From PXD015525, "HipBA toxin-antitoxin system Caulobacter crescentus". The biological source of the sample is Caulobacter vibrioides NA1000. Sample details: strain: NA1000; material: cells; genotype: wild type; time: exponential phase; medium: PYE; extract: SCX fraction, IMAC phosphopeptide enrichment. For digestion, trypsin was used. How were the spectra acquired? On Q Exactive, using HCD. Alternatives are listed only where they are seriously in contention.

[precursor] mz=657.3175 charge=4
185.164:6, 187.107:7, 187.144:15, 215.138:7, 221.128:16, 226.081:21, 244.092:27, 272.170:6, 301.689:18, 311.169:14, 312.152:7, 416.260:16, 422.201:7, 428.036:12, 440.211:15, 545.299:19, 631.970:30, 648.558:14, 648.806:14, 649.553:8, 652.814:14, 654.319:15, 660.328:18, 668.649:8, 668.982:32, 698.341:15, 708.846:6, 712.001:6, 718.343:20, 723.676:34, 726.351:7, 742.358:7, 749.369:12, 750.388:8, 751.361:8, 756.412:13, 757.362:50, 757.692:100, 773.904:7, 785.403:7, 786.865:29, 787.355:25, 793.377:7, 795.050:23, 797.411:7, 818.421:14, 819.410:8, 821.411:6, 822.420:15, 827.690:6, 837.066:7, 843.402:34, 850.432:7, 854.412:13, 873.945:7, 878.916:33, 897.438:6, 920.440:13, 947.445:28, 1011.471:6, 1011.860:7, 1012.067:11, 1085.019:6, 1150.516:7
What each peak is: y4 (416.26), y5 +E (545.30), y6 +D (660.33), y10 (1150.52), y12++ +ER (718.34), y13++ +H (786.87), y14++ +L (843.40), y15++ +A (878.92), y16++ +H (947.45), y16+++ (631.97), y17++ +Q (1011.47), y18++ +F (1085.02), y18+++ (723.68), y19+++ +T (757.36), y20+++ +L (795.05), b2 +EN (244.09), b2-H2O (226.08), b4-H2O (440.21), precursor-H2O++++ (652.81), int LT-CO (187.14), int LT (215.14), y19+++ isotope (757.69)
Peptide: ENLTFQHALHERPMFDDEGLAR
Estimated confidence: 0.99
Modified residues: none; Matched intensity: 56%; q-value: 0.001; Protein: JmjC domain-containing protein (CCNA_02359, A0A0H3CBW1); Protein positions: 55-76; Precursor neutral mass: 2625.241 Da; Residues whose order the peaks leave open: E1-N2, E11-R12, P13-D16, G19-R22